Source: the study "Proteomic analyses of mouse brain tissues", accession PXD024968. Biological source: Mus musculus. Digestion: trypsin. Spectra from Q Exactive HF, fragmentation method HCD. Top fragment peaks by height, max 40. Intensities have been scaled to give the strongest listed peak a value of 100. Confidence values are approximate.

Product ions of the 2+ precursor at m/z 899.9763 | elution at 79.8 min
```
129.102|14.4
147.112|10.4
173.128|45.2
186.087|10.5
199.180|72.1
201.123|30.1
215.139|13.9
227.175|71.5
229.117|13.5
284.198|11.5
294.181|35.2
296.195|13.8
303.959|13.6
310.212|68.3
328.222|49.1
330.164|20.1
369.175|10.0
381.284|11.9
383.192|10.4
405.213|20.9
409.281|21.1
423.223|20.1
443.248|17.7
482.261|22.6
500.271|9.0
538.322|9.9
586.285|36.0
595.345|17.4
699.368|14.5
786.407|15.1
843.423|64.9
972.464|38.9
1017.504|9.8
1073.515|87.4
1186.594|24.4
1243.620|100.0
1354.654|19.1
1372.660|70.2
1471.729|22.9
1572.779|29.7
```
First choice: ILTVEGLTEGSLYEFK
Confidence: 99%
Runners-up: -
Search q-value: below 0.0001 | Protein's organism: Mus musculus | Observed mass: 1797.938 Da | Residues whose order the peaks leave open: none
Peak annotations: 129.102 (y1-H2O), 147.112 (y1), 173.128 (internal-TV-CO), 199.180 (a2), 201.123 (internal-TV), 215.139 (internal-LT), 227.175 (b2), 229.117 (internal-VE), 294.181 (y2), 310.212 (b3-H2O), 328.222 (b3), 330.164 (internal-TVE), 405.213 (y3-H2O), 409.281 (b4-H2O), 423.223 (y3), 443.248 (internal-LTVE), 538.322 (b5-H2O), 586.285 (y4), 595.345 (b6-H2O), 699.368 (y5), 786.407 (y6), 843.423 (y7), 972.464 (y8), 1073.515 (y9), 1186.594 (y10), 1243.620 (y11), 1354.654 (y12-H2O), 1372.660 (y12), 1471.729 (y13), 1572.779 (y14)